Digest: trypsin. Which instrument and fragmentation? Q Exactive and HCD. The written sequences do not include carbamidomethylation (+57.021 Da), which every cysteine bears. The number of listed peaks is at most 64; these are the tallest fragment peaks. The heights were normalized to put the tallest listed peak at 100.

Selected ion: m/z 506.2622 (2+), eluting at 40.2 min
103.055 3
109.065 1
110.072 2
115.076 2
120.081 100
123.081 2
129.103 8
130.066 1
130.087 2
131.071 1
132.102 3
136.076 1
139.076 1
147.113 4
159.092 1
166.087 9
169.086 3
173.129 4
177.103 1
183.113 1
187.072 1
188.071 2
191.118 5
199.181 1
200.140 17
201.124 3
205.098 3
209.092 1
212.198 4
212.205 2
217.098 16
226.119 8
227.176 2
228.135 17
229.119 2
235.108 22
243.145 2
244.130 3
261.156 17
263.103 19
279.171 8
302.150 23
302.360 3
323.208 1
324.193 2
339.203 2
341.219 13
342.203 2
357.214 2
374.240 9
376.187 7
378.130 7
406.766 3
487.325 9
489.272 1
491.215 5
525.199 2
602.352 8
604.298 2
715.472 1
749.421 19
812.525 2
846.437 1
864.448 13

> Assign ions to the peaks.
120.081 imm(F)
129.103 y1-H2O
130.087 y1-NH3
147.113 y1
199.181 internal LL-CO
200.140 internal LN-CO
201.124 internal DL-CO
227.176 internal LL
228.135 internal LN
229.119 internal DL
235.108 a2
243.145 y2-H2O
244.130 y2-NH3
261.156 y2
263.103 b2
341.219 internal LLN
342.203 internal DLL
357.214 y3-NH3
374.240 y3
376.187 internal FDL
378.130 internal DFD
487.325 y4
489.272 internal FDLL
491.215 internal DFDL
525.199 b4
602.352 y5
749.421 y6
846.437 y7-H2O
864.448 y7

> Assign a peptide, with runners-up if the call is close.
1. FDFDLLNK, 0.99

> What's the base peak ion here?
The signal at m/z 120.081 is annotated imm(F): the immonium ion of phenylalanine.

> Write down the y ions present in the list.
y1, y2, y3, y4, y5, y6 and y7.

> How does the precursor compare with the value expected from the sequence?
Using the theoretical m/z of 506.2609, one obtains an error of +2.5 ppm.

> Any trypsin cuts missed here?
Missed cleavages: none.